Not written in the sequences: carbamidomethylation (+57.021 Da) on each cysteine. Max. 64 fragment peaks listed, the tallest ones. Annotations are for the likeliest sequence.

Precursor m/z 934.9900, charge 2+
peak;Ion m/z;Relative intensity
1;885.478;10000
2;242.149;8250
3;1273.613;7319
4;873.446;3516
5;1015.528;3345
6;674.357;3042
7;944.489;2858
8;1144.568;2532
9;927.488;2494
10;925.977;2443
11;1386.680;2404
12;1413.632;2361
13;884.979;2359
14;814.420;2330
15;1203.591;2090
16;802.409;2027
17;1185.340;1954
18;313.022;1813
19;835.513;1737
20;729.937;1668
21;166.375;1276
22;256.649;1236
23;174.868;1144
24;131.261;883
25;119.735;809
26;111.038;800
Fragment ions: {"242.15": "b2", "674.36": "y5", "802.41": "y6", "814.42": "y14(2+)", "873.45": "y7", "925.98": "prec-18(2+)", "944.49": "y8", "1015.53": "y9", "1144.57": "y10", "1273.61": "y11", "1386.68": "y12"}
Sequences that fit:
- LQLQLEEAAAQNQREK: secure, 99%
Chemical formula: C78H133N25O28; Precursor error: -5.2 ppm; Bond coverage: 9 of 15; Protein match: RUN domain-containing protein 3A (RUNDC3A, Q59EK9); Residues: 289-304; Organism: Homo sapiens; Neutral mass: 1867.965 Da; Order not fixed by the main ion series: L1-Q2, L3-Q4, N12-K16

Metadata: Organism of origin: Homo sapiens. Proteins were digested with trypsin. How were the ions fragmented? By HCD.